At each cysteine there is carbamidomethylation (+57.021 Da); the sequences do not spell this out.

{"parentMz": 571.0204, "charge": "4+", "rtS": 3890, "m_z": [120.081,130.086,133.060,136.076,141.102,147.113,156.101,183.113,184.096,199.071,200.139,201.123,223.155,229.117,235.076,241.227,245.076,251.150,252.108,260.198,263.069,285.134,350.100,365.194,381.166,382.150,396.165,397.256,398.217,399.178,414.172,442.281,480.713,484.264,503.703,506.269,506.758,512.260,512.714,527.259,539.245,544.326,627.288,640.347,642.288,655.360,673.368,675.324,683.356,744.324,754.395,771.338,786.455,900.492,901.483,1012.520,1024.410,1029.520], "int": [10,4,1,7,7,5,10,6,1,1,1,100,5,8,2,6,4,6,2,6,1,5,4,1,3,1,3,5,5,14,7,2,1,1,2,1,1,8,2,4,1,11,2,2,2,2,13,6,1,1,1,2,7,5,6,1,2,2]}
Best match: DIFNHIYSM(+15.99)DENLEFHIK (99%)
PTMs: oxidation on M9
Calculated mass: 2280.0521 Da
Precursor error: +0.2 ppm
Explained intensity: 76%
Backbone bonds with an ion: 11 of 17
Protein: Kinesin heavy chain isoform 5A (KIF5A, Q12840)
Residues: 115-132
Observed mass: 2280.052 Da
Order not shown by the fragments: D1-I2, F3-H5, Y7-D10
What each peak is: imm F = 120.08, y_1-NH3 = 130.09, imm Y = 136.08, y_1 = 147.11, a_2 = 201.12, internal HI-CO = 223.16, b_2 = 229.12, internal SM(+15.99) = 235.08, internal DE = 245.08, internal HI = 251.15, internal NH = 252.11, y_2 = 260.20, internal M(+15.99)D = 263.07, internal FH = 285.13, internal SM(+15.99)D = 350.10, internal NHI = 365.19, y_3 = 397.26, internal FHI = 398.22, internal FNH = 399.18, y_8-H2O 2+ = 506.27, y_8-NH3 2+ = 506.76, internal IFNH = 512.26, internal LEFH = 527.26, y_4 = 544.33, b_5 = 627.29, y_5-H2O = 655.36, y_5 = 673.37, y_12 2+ = 771.34, y_6 = 786.46, y_7 = 900.49, y_8-NH3 = 1012.52, y_8 = 1029.52

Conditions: The specimen is from Homo sapiens. Anti-V5 immunoprecipitation from transfected SK-N-AS lysates, soft elution, short SDS-PAGE, in-gel trypsin digestion; nanoAcquity C18 nanoLC, 90 min gradient, Q Exactive positive ESI, top-10 DDA with HCD. Recorded for this sample: strain: SK-N-AS; material: cell lysate; genotype: V5-KIF5A wild type; treatment: anti-V5 immunoprecipitation; time: 24 h after transfection; extract: V5 immunoprecipitate eluate; method: nanoLC C18, positive mode, DDA, Q Exactive. The protein sample was treated with trypsin for digestion.